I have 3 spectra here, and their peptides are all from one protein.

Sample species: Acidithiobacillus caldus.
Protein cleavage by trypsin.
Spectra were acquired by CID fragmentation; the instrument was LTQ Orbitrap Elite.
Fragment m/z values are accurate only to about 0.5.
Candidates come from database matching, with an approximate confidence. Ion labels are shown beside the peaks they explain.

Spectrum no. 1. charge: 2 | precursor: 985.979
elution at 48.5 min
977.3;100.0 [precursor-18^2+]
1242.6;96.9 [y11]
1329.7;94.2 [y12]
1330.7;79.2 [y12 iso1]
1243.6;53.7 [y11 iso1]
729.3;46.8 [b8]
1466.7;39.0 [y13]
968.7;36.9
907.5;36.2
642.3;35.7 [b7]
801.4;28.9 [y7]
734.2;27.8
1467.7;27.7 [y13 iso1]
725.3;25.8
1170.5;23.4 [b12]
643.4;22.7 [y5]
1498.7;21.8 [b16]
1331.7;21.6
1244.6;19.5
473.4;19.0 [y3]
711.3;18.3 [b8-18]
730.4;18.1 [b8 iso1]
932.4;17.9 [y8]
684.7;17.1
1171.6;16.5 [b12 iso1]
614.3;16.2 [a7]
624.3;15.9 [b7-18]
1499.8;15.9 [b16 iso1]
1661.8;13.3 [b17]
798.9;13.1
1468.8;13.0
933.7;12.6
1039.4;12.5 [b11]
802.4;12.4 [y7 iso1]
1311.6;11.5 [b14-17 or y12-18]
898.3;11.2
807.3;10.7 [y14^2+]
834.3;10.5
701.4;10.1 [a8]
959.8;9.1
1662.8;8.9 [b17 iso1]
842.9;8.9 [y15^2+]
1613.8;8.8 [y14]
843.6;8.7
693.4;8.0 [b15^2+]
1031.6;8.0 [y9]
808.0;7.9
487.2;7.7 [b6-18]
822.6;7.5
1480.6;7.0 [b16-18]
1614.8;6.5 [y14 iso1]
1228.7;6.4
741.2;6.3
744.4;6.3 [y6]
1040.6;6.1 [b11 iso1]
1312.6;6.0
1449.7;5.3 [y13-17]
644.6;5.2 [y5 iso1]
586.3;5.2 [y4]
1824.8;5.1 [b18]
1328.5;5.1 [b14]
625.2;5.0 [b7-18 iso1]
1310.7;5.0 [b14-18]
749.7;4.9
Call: SAGAAFHSPNVMGTGIYYK, 0.99

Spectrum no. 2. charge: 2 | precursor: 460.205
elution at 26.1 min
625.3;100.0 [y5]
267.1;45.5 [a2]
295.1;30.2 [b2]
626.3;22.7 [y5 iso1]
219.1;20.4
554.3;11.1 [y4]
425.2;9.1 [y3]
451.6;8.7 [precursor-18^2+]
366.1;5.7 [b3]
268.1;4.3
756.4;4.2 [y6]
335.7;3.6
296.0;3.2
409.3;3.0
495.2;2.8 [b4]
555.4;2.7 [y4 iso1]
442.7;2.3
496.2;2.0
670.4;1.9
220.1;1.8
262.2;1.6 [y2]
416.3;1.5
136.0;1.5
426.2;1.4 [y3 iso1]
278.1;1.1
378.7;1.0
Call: YMAEYSR, 0.99

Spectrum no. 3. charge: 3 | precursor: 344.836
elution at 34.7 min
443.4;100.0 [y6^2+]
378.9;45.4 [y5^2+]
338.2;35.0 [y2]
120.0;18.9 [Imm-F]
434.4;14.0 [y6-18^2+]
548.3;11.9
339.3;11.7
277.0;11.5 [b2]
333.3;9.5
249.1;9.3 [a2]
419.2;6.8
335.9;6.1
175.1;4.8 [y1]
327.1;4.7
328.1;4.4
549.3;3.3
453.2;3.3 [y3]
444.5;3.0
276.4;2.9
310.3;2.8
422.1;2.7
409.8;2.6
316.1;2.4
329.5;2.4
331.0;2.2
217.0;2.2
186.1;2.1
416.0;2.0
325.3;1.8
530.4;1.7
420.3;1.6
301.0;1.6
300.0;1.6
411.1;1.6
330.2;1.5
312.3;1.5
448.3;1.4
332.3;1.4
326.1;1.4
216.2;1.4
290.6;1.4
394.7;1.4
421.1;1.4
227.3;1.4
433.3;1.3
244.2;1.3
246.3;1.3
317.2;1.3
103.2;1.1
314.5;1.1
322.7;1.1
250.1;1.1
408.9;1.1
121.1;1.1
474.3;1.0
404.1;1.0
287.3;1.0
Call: FERFDYR, 0.99

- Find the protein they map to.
  Porin (BAE27_08655, A0A1E7YM41).

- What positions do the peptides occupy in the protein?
  SAGAAFHSPNVMGTGIYYK (159-177), YMAEYSR (279-285), FERFDYR (326-332).

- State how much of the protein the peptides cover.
  Coverage by residue: 33 of 411 (8%).